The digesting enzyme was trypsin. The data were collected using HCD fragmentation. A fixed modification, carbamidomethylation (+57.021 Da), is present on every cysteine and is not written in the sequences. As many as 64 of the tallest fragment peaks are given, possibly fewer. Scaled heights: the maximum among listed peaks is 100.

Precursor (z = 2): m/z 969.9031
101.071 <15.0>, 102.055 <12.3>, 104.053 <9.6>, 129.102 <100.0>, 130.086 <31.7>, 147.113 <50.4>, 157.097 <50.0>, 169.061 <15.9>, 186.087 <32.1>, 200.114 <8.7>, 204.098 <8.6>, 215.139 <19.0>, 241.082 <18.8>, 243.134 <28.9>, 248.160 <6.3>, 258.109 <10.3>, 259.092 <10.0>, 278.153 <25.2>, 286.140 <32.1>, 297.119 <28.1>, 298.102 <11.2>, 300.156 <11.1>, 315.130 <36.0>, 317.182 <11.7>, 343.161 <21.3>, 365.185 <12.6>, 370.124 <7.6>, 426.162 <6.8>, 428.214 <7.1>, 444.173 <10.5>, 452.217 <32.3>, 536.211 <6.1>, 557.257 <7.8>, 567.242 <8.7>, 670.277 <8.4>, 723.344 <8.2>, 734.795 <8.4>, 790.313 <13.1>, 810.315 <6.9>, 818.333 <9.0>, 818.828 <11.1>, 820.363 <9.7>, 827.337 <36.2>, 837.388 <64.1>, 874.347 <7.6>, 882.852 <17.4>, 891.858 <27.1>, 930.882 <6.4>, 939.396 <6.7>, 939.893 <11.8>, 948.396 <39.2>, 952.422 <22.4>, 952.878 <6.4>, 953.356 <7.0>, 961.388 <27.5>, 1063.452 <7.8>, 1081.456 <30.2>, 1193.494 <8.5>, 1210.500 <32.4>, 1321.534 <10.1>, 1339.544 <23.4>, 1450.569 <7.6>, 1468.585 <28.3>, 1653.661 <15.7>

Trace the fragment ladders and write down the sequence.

Neutral mass 1937.792 Da (precursor m/z 969.9031, 2+).

y ions, from the C-terminus, starting at water plus a proton (19.018):
y1 147.113: +128.095 = K
y2 278.153: +131.040 = M
y3 365.185: +87.032 = S
y4 452.217: +87.032 = S
y5 567.242: +115.025 = D
y6 723.344: +156.102 = R
y7 837.388: +114.044 = N
y8 952.422: +115.034 = D
y9 1081.456: +129.034 = E
y10 1210.500: +129.044 = E
y11 1339.544: +129.044 = E
y12 1468.585: +129.041 = E
y14 1653.661: +185.076 = maybe A + N, or G + Q; order not shown
From the last y ion to the intact peptide (MH+): 285.14 = maybe E + R, or V + W; order not shown

b series read N-terminus first; origin at a proton (1.007):
b(n) 157.097: +156.090 = maybe R, or G + V; order not shown
b(n) 286.140: +129.043 = E
b(n) 343.161: +57.021 = G

Given the precursor mass, the b ion at 343.161 and the y ion at 1468.585 break bonds that are 128.06 apart: Q

Partial sequence: <156.090>EGQEEEEDNRDSSMK.

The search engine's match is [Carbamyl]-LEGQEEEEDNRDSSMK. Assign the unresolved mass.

[Carbamyl]-L weighs 156.090, for the gap of 156.090.
Calculated mass 1937.791 Da; observed 1937.792 Da.

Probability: 0.99
Ions assigned: 129.10: a1, 837.39: y7, 147.11: y1, 157.10: b1, 827.34: y14++, 315.13: int. EGQ, 1210.50: y10, 452.22: y4, 186.09: int. GQ, 286.14: b2, 130.09: y1-NH3, 1081.46: y9, 1468.59: y12, 297.12: int. EGQ-H2O, 961.39: precursor-NH3++, 891.86: y15++, 278.15: y2, 1339.54: y11, 952.42: y8, 343.16: b3, 241.08: int. EE-H2O, 882.85: y15-H2O++, 1653.66: y14, 101.07: imm. Q, 790.31: y13-NH3++, 365.19: y3, 102.06: imm. E, 818.83: y14-NH3++, 444.17: int. EGQE, 258.11: int. QE, 1321.53: y11-H2O, 259.09: int. EE, 820.36: y7-NH3, 104.05: imm. M, 818.33: y14-H2O++, 567.24: y5, 734.80: y12++, 670.28: y11++, 723.34: y6, 1063.45: y9-H2O, 1450.57: y12-H2O